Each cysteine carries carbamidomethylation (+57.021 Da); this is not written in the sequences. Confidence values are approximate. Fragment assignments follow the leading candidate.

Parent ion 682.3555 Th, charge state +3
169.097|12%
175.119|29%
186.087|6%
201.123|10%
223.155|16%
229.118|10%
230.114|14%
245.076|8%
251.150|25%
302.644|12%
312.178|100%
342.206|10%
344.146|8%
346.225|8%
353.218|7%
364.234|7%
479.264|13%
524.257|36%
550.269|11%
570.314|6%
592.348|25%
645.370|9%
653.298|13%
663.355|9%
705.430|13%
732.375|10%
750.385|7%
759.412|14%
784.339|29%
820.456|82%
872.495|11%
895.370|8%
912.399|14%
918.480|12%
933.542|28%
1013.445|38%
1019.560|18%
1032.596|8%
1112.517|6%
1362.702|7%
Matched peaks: y2 at 312.178, b7 at 820.456, y8 at 1013.445, y4 at 524.257, y6 at 784.339, y1 at 175.119, b8 at 933.542, b2 at 251.150, b5 at 592.348, a2 at 223.155, int(TQ) at 230.114, y7 at 912.399, b4 at 479.264, b6 at 705.430, y5 at 653.298, int(ID) at 229.118, int(VT) at 201.123, y7-NH3 at 895.370, b3-H2O at 346.225, b6 2+ at 353.218, b3 at 364.234, y9 at 1112.517
ID: HLIDLLDLVTQMEPDHR
Confidence in the match: 0.99
Runners-up: none found
Mods: none
Formula: C89H145N25O28S
Theoretical neutral mass: 2044.0412 Da
Precursor error: +1.7 ppm
Matched intensity: 75%
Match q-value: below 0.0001
Stretches of unproven order: H1-L2, P14-D15

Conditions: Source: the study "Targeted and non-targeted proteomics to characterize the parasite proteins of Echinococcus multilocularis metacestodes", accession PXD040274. The sample was taken from Echinococcus multilocularis. The sample: material: metacestode vesicle tissue; method: nanoLC C18, Q Exactive, data-dependent label-free. enzyme=trypsin. Precursor fragmentation: HCD.